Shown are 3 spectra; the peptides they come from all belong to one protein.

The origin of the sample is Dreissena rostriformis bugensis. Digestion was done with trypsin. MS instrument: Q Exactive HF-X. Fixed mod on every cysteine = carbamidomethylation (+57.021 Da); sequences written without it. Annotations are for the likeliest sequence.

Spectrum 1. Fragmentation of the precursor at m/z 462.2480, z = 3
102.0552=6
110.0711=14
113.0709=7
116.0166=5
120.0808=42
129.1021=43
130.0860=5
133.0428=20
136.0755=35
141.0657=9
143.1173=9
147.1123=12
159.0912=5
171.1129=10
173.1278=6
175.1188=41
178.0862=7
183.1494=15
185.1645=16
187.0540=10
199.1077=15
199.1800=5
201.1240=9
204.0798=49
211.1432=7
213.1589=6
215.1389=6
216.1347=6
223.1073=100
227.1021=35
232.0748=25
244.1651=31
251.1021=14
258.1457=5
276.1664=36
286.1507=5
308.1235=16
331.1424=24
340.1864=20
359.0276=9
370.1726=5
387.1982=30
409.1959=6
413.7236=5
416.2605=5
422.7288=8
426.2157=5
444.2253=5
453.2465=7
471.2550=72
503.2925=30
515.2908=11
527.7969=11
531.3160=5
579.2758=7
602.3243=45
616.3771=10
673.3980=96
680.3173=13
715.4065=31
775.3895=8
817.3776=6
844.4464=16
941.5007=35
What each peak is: 102.0552 = imm E, 133.0428 = a1, 175.1188 = y1, 204.0798 = a2, 232.0748 = b2, 258.1457 = y4^2, 331.1424 = b3, 340.1864 = internal LPE, 370.1726 = y3-17, 387.1982 = y3, 413.7236 = y7-18^2, 422.7288 = y7^2, 426.2157 = b4-18, 444.2253 = b4, 471.2550 = y8^2, 515.2908 = y4, 527.7969 = y9^2, 602.3243 = y5, 715.4065 = y6, 844.4464 = y7, 941.5007 = y8
Likeliest peptide: CAVLPEISKPDR (99%)

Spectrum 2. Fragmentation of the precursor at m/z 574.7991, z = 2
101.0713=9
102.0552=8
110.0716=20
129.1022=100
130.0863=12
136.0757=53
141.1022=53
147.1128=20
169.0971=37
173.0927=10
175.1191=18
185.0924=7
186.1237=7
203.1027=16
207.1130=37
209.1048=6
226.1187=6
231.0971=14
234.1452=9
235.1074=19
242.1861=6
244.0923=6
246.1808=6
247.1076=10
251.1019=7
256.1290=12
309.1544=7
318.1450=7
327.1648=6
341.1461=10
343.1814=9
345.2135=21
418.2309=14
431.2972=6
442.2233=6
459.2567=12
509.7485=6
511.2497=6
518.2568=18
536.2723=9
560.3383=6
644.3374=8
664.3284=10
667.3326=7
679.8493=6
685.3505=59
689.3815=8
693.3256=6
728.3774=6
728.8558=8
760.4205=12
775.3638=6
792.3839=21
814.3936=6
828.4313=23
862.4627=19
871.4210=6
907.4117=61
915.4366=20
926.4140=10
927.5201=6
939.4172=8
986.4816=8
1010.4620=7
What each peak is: 101.0713 = imm Q, 175.1191 = y1, 242.1861 = b2, 509.7485 = y8-17^2, 518.2568 = y8^2, 536.2723 = y4, 664.3284 = y5, 775.3638 = y6-17, 792.3839 = y6, 907.4117 = y7
Likeliest peptide: LKDQQMVMR (99%)

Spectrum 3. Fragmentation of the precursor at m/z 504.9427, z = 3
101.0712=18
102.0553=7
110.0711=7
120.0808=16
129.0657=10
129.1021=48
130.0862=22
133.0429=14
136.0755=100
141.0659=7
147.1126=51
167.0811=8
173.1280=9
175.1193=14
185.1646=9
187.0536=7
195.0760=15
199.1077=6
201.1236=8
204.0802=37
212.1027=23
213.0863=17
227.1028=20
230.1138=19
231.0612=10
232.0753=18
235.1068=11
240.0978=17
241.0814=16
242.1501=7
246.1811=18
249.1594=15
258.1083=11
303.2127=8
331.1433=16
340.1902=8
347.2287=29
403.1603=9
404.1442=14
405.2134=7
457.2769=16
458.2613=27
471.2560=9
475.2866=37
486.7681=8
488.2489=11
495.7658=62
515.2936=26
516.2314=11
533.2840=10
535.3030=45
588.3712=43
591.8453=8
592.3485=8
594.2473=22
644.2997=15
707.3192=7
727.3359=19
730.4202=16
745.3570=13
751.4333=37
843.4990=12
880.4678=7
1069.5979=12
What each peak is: 102.0553 = imm E, 129.1021 = y1-18, 130.0862 = y1-17, 133.0429 = a1, 147.1126 = y1, 204.0802 = a2, 232.0753 = b2, 303.2127 = y2, 331.1433 = b3, 458.2613 = internal EISK, 515.2936 = y4, 535.3030 = y9^2, 591.8453 = y10^2, 592.3485 = y10^2 13C, 730.4202 = y6, 843.4990 = y7, 1069.5979 = y9
Likeliest peptide: CAVLPEISKPDRK (99%)

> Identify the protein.
Translocon Sec61/SecY plug domain-containing protein (DPMN_023268, A0A9D4RBL5, Dreissena polymorpha).

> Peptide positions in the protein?
CAVLPEISKPDR (13-24), CAVLPEISKPDRK (13-25), LKDQQMVMR (394-402).

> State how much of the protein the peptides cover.
5% of the protein: 22 of 476 residues.